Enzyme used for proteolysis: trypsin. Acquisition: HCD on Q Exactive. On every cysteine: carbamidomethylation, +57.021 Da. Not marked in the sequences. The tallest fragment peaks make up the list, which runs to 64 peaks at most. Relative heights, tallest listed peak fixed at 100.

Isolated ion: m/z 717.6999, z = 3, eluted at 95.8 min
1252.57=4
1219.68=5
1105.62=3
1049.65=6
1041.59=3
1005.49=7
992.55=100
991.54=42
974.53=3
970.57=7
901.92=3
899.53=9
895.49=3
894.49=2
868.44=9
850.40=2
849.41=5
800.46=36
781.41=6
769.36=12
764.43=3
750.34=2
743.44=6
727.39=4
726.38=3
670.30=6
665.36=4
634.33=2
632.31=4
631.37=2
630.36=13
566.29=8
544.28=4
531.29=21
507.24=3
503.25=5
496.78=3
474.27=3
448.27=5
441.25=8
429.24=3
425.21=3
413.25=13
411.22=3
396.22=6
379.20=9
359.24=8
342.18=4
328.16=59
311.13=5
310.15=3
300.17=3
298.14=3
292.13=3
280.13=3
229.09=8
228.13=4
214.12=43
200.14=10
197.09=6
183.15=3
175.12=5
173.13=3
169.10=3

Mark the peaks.
y1 +R: 175.12
y3 +IA: 359.24
y4 +D: 474.27
y5 +G: 531.29
y6 +V: 630.36
y7 +L: 743.44
y8 +G: 800.46
y9 +V: 899.53
y10 +A: 970.57
b6: 750.34
b7 +V: 849.41
b7^2: 425.21
b11: 1252.57
internal AVG: 228.13

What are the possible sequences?
NKSEYQVCTAAVGLVGDIAR, 0.99

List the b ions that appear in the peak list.
b6, b7 and b11.

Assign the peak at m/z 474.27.
The peak at m/z 474.27 is the ion y4, which here means the last 4 residues (DIAR), charge 1+.

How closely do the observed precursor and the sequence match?
Theory gives m/z 717.7003; the error is then -0.5 ppm.

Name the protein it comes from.
Importin N-terminal domain-containing protein (NEMVEDRAFT_v1g182805, A7RWP4), residues 660 to 679.